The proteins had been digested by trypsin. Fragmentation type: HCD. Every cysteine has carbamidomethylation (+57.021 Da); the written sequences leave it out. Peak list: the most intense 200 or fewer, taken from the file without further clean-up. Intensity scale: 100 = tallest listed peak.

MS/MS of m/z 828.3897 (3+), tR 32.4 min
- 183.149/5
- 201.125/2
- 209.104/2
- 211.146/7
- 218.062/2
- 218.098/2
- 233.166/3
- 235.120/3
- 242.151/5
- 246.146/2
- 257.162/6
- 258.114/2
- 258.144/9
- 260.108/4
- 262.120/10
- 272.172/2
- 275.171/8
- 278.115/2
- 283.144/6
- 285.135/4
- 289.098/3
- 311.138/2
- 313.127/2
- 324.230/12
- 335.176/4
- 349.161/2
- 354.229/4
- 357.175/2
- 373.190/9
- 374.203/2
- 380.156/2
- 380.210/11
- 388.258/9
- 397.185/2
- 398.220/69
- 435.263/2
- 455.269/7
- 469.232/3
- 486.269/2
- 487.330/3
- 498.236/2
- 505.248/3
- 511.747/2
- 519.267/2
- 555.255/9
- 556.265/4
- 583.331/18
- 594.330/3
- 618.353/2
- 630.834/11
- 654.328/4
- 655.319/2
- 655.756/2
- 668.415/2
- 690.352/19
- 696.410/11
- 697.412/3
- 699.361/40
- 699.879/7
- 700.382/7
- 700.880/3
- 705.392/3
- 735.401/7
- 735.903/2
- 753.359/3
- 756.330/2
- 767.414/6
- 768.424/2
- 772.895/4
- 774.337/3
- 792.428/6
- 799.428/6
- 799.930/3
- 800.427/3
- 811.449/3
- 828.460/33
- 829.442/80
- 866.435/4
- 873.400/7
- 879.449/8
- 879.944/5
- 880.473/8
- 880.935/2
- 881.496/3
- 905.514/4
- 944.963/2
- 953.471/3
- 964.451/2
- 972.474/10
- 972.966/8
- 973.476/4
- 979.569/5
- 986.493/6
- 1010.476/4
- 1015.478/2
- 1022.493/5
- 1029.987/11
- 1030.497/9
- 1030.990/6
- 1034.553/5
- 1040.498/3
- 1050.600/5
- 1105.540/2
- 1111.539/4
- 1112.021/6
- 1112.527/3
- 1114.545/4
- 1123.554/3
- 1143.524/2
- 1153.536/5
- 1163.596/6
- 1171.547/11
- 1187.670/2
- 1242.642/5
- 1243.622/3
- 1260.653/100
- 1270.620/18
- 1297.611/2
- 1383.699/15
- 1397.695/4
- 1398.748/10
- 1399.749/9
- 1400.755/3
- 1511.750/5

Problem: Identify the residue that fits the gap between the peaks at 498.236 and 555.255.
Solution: A difference of 57.019 is observed; it matches glycine (G), residue mass 57.021.

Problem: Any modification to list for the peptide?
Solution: Modifications to report: none.

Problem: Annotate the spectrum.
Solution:
- b3, 262.12
- y3, 335.18
- y4, 498.24
- y5, 555.26
- y11 2+, 594.33
- y6, 654.33
- y13 2+, 699.88
- y13 2+ M+1, 700.38
- y13 2+ M+2, 700.88
- y14 2+, 735.40
- y14 2+ M+1, 735.90
- y7, 767.41
- y7 M+1, 768.42
- y16 2+, 799.43
- y16 2+ M+1, 799.93
- y16 2+ M+2, 800.43
- y17 2+, 879.45
- y17 2+ M+1, 879.94
- y19 2+, 972.47
- y9, 979.57
- y20 2+, 1029.99
- y20 2+ M+1, 1030.50
- y20 2+ M+2, 1030.99
- y10, 1050.60
- y21 2+, 1111.54
- y11, 1187.67
- y13, 1398.75
- y13 M+1, 1399.75
- y13 M+2, 1400.76

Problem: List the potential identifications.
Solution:
1. GGFYDGECGAAPNHAVILVGYGMK	0.99

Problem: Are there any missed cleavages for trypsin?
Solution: Count: 0.

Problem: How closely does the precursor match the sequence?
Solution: Expected m/z 828.3876; deviation +2.5 ppm.